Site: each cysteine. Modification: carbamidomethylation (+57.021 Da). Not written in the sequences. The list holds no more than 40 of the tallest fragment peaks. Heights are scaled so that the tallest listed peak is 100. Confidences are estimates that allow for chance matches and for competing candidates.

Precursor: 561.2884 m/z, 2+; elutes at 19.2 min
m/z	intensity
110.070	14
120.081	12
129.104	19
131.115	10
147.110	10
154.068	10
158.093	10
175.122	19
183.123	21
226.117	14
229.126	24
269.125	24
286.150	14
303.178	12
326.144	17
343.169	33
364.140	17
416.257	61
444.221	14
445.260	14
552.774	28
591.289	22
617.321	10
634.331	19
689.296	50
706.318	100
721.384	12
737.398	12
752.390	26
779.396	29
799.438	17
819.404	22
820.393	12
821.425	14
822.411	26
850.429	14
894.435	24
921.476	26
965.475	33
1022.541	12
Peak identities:
ion	m/z
F immonium	120.081
y_1-NH3	158.093
y_1	175.122
y_2-NH3	286.150
y_2	303.178
b_3-NH3	326.144
b_3	343.169
y_3	416.257
b_4	444.221
precursor-NH3²⁺	552.774
b_5	591.289
b_6-NH3	689.296
b_6	706.318
y_6	779.396
b_7	819.404
y_7	894.435
y_8	965.475
Putative peptide: RADTFDLQR, 99%
Mods: none; Formula: C47H76N16O16; Theoretical neutral mass: 1120.5625 Da; Source protein: Tumor suppressor candidate 3 (TUSC3, G1SJ90); Location: 138-146; Species: Oryctolagus cuniculus; Precursor neutral mass: 1120.562 Da; Order not fixed by the main ion series: none

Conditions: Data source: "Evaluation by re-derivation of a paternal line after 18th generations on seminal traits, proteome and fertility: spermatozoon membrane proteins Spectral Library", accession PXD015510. Sample origin: Oryctolagus cuniculus cuniculus. Sample conditions: strain: paternal line R; material: spermatozoa. Proteins were proteolysed with trypsin. The mass spectrometer was TripleTOF 5600.